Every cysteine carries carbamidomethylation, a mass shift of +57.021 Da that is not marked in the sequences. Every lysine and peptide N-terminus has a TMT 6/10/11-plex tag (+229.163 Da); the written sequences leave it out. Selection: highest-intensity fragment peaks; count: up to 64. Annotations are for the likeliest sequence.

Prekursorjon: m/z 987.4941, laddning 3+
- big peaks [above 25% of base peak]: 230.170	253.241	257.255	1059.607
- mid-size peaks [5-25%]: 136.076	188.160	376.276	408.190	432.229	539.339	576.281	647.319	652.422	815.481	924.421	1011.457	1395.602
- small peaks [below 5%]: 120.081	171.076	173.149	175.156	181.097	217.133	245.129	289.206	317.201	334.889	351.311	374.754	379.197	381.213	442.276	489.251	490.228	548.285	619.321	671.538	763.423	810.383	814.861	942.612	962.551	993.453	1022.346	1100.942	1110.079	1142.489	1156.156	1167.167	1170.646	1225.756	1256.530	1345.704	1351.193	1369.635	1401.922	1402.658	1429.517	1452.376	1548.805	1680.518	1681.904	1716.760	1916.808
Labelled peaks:
376.276  y1 +K
539.339  y2 +Y
652.422  y3 +L
815.481  y4 +Y
962.551  y5 +F
1059.607  y6 +P
317.201  b1 +S
432.229  b2 +D
489.251  b3 +G
576.281  b4 +S
647.319  b5 +A
810.383  b6 +Y
924.421  b7 +N
1011.457  b8 +S
1142.489  b9 +M
1256.530  b10 +N
1170.646  y7-NH3
993.453  b8-H2O
1395.602  b11-NH3
289.206  a1
548.285  a4
619.321  a5
408.190  int(PFY)
490.228  int(PTYQ)
120.081  imm F
136.076  imm Y
230.170  intact tag
Putative IDs:
  SDGSAYNSMNRPTYQPFYLYK (confidence 0.99)
Precursor error: +0.8 ppm
Measured neutral mass: 2959.460 Da

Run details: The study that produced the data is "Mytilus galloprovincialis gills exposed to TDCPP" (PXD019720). Sample origin: Mytilus galloprovincialis. Sample conditions: run type: fraction series; material: gills; mixed conditions: control, solvent control (acetone) and TDCPP 10 µg/L at 7 and 28 days; extract: high pH reversed-phase peptide fraction; fraction: fraction 6. The proteins had been digested by trypsin. Mass spectrometer: LTQ Orbitrap Elite.